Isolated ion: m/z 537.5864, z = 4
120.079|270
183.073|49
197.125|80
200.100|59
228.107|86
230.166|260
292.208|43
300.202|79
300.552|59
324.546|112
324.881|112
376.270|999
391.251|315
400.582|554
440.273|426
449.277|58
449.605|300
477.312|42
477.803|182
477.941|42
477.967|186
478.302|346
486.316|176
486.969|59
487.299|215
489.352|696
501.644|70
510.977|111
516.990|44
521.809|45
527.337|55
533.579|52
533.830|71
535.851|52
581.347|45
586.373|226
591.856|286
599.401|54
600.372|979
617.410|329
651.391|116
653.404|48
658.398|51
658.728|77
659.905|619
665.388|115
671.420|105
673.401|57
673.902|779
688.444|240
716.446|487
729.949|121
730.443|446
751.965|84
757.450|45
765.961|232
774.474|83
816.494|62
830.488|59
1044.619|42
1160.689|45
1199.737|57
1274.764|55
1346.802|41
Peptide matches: {"[+229.1629]-LK[+229.1629]RDVEFLAQLK[+229.1629]": "very strong, 99%"}
Chemical formula: C91[13C]12H174N21[15N]3O24
Error: -13.1 ppm
Intensity explained: 68%
Organism: Mus musculus
Stretches of unproven order: L1-D4
Ions assigned:
| m/z | ion |
|---|---|
| 376.27 | y1 |
| 489.35 | y2 |
| 617.41 | y3 |
| 688.44 | y4 |
| 486.32 | b4(2+) |
| 324.55 | b4(3+) |
| 535.85 | b5(2+) |
| 1199.74 | b6 |
| 600.37 | b6(2+) |
| 400.58 | b6(3+) |
| 1346.80 | b7 |
| 673.90 | b7(2+) |
| 449.61 | b7(3+) |
| 730.44 | b8(2+) |
| 487.30 | b8(3+) |
| 765.96 | b9(2+) |
| 510.98 | b9(3+) |
| 599.40 | y3-H2O |
| 671.42 | y4-NH3 |
| 477.31 | b4-H2O(2+) |
| 477.80 | b4-NH3(2+) |
| 527.34 | b5-NH3(2+) |
| 591.86 | b6-NH3(2+) |
| 665.39 | b7-NH3(2+) |
| 757.45 | b9-NH3(2+) |
| 716.45 | precursor(3+) |
| 200.10 | int(AQ) |
| 120.08 | immonium F |
| 230.17 | cleaved tag |
| 324.88 | b4(3+) isotope |

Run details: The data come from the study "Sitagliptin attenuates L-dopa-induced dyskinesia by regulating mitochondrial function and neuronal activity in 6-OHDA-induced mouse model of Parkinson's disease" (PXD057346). Organism: Mus musculus. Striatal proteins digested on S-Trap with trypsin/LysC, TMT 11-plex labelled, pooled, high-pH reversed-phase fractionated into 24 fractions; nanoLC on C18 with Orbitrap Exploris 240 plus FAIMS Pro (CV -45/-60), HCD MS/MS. The sample: run type: fraction series; material: striatum; mixed conditions: vehicle + L-dopa and sitagliptin + L-dopa; fraction: fraction 03. enzyme=trypsin. The instrument in this experiment was Orbitrap Exploris 240; ions were fragmented by HCD.